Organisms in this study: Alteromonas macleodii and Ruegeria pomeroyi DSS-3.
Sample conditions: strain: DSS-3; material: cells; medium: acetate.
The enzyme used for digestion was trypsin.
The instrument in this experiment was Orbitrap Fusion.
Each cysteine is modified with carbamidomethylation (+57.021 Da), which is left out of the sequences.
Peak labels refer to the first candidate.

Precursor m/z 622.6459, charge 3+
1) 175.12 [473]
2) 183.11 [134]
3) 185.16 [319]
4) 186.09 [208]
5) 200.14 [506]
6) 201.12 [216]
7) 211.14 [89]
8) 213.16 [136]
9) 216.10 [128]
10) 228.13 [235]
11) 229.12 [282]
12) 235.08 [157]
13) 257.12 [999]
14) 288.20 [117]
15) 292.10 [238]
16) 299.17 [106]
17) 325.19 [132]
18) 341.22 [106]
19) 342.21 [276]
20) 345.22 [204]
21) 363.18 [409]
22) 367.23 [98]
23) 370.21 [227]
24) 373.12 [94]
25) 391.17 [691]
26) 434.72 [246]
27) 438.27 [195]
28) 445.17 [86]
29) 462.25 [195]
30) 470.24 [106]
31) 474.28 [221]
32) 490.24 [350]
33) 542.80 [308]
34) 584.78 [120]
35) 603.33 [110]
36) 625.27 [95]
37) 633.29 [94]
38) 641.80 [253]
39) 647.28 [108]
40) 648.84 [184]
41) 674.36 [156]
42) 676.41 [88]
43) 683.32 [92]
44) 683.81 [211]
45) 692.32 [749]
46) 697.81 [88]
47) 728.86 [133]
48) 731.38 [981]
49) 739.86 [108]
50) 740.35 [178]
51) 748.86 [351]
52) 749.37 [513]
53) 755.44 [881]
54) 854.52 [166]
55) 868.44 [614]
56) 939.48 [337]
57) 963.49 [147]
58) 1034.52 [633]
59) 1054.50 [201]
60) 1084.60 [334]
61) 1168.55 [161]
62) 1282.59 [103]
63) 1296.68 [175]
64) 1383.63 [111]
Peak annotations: 175.12 y1, 288.20 y2, 474.28 y3, 603.33 y4, 674.36 y5, 731.38 y6, 868.44 y7, 434.72 y7++, 939.48 y8, 470.24 y8++, 1054.50 y9, 1168.55 y10, 584.78 y10++, 1282.59 y11, 641.80 y11++, 1383.63 y12, 692.32 y12++, 748.86 y13++, 257.12 b3, 370.21 b4, 633.29 y11-NH3++, 683.32 y12-H2O++, 683.81 y12-NH3++, 739.86 y13-H2O++, 740.35 y13-NH3++, 342.21 a4, 186.09 int(AN), 200.14 int(NL-CO), 216.10 int(TN), 228.13 int(NL), 299.17 int(ANL), 341.22 int(NLL), 445.17 int(TNND), 749.37 y13++ iso1
Peptide: AANLLTNNDAHGAEWIR [very high]
Modifications: none
Calculated monoisotopic mass: 1864.9180 Da
Precursor error: -1.1 ppm
Intensity explained: 57%
Bond coverage: 14 of 16
Species: Ruegeria pomeroyi